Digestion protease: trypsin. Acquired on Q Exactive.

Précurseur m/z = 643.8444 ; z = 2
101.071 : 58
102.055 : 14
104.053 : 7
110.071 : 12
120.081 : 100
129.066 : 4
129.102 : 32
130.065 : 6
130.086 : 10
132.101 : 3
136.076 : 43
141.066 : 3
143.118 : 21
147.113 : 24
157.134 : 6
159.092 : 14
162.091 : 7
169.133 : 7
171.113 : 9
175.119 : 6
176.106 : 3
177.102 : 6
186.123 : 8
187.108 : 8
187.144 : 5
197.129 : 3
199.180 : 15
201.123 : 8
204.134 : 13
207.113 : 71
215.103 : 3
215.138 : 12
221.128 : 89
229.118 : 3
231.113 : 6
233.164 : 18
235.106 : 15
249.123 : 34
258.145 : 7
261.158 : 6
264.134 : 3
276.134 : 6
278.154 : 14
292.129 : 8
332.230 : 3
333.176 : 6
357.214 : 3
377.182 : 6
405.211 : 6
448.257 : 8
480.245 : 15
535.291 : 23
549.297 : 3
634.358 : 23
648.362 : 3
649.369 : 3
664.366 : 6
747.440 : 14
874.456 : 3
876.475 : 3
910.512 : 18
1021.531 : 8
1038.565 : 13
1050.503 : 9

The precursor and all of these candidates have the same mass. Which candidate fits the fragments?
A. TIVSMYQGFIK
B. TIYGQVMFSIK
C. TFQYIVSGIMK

C, peptide TFQYIVSGIMK.

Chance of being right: 0.99
Ion assignments: 120.081 (imm F), 221.128 (a2), 101.071 (imm Q), 136.076 (imm Y), 249.123 (b2), 129.102 (y1-H2O), 147.113 (y1), 535.291 (y5), 634.358 (y6), 143.118 (int(GI-CO)), 910.512 (y8), 747.440 (y7), 278.154 (y2), 1038.565 (y9), 130.086 (y1-NH3), 171.113 (int(GI)), 187.108 (int(VS)), 448.257 (y4), 1021.531 (y9-NH3), 292.129 (int(QY)), 104.053 (imm M), 258.145 (int(SGI)), 231.113 (b2-H2O), 405.211 (int(QYI)), 377.182 (b3), 276.134 (int(FQ)), 357.214 (int(IVSG)), 264.134 (int(QY-CO))